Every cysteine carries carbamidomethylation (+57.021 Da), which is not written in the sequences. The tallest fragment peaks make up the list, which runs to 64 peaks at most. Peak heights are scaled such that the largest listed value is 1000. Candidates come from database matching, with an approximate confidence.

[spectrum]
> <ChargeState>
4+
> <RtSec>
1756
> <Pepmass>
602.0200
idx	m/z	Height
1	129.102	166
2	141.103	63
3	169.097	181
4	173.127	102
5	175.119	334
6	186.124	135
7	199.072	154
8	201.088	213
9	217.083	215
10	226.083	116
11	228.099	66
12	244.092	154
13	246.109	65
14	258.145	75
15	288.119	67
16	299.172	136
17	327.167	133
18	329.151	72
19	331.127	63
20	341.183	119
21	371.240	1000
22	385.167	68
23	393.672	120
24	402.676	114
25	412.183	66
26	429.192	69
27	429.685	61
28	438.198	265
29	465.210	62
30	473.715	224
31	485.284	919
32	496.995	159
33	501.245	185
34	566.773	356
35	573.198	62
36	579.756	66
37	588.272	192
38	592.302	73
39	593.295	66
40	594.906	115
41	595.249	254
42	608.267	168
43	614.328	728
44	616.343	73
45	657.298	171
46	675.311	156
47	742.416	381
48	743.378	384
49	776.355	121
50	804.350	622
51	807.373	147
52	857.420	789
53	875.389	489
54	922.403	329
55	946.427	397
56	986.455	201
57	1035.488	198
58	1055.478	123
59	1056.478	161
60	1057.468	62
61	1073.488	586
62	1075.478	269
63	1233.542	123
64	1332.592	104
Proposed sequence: SREQSSEAAETGVSENEENPVR [90%]
Monoisotopic mass: 2404.0739 Da | Precursor error: -9.5 ppm | Share of listed intensity explained: 76% | Bonds covered: 16 of 21 | Neutral mass: 2404.051 Da | Order taken from the database: S1-Q4, T11-G12, P20-V21
Explained peaks:
* 175.119 = y1
* 186.124 = y3²⁺
* 199.072 = int(SE-H2O)
* 201.088 = int(EA)
* 217.083 = int(SE)
* 226.083 = int(EN-H2O)
* 244.092 = int(EN)
* 258.145 = int(TGV)
* 288.119 = int(SEA)
* 329.151 = b6-H2O²⁺
* 331.127 = int(SEN)
* 371.240 = y3
* 393.672 = b7-H2O²⁺
* 402.676 = b7²⁺
* 429.192 = b8-H2O²⁺
* 429.685 = b8-NH3²⁺
* 438.198 = b8²⁺
* 465.210 = b9-NH3²⁺
* 473.715 = b9²⁺
* 485.284 = y4
* 501.245 = b4
* 579.756 = b11-H2O²⁺
* 588.272 = b5
* 608.267 = b12-H2O²⁺
* 614.328 = y5
* 657.298 = b6-H2O
* 675.311 = b6
* 743.378 = y6
* 776.355 = a7
* 804.350 = b7
* 857.420 = y7
* 875.389 = b8
* 946.427 = b9
* 986.455 = y8
* 1055.478 = y9-H2O
* 1056.478 = y9-NH3
* 1057.468 = b10-H2O
* 1073.488 = y9
* 1075.478 = b10
* 1233.542 = b12
* 1332.592 = b13

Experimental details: This sample is of Homo sapiens origin. Proteins were proteolysed with trypsin. Fragmentation type: HCD.